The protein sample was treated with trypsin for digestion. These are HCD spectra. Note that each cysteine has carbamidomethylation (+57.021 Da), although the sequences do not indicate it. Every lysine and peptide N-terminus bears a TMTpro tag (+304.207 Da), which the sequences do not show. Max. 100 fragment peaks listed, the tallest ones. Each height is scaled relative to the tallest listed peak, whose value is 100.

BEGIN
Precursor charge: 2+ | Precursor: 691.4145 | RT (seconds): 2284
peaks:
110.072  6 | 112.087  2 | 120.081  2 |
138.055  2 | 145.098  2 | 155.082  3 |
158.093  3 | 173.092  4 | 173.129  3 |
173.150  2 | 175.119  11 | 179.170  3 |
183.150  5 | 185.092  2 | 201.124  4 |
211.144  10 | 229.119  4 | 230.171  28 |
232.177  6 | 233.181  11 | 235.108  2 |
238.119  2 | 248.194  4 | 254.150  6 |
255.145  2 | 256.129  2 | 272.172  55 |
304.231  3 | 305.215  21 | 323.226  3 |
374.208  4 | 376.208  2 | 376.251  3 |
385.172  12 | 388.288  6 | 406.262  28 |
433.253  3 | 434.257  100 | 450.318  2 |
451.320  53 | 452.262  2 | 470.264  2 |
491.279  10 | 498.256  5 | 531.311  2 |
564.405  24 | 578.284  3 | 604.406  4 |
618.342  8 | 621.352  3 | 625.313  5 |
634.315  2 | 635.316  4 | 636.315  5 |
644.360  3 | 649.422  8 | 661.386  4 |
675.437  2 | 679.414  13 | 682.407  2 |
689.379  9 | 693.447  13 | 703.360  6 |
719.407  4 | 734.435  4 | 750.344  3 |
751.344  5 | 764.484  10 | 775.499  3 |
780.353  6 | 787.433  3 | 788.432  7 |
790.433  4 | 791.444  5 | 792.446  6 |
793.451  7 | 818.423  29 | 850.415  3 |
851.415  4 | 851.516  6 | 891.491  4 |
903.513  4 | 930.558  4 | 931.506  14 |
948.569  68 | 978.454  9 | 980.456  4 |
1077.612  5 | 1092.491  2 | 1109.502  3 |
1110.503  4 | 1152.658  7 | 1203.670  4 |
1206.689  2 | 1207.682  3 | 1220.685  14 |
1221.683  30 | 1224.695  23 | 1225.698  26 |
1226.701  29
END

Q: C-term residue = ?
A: Lysine, K.

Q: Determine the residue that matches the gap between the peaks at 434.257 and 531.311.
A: Here the gap is 97.054, a match for proline (P) with its residue mass of 97.053.

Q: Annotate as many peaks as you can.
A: 434.257 is b1, 948.569 is y6, 451.320 is y1, 818.423 is b5, 406.262 is a1, 564.405 is y2, 305.215 is cleaved tag, 931.506 is b6, 693.447 is y3, 385.172 is internal PSAE, 764.484 is y4, 689.379 is b4, 618.342 is b3, 851.516 is y5, 498.256 is internal PSAEI, 661.386 is a4, 903.513 is a6, 930.558 is y6-H2O, 256.129 is internal PSA, 682.407 is precursor-H2O++, 675.437 is y3-H2O, 531.311 is b2, 238.119 is internal PSA-H2O

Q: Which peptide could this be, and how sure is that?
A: EPSAEIK
Probability: 99%

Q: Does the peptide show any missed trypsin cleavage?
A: Zero.

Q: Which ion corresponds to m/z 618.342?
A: The ion b3 accounts for m/z 618.342: the first 3 residues (EPS), charge 1+.

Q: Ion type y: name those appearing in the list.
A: y1, y2, y3, y4, y5 and y6.

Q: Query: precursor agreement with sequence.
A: The calculated m/z is 691.4128, so the error is +2.5 ppm.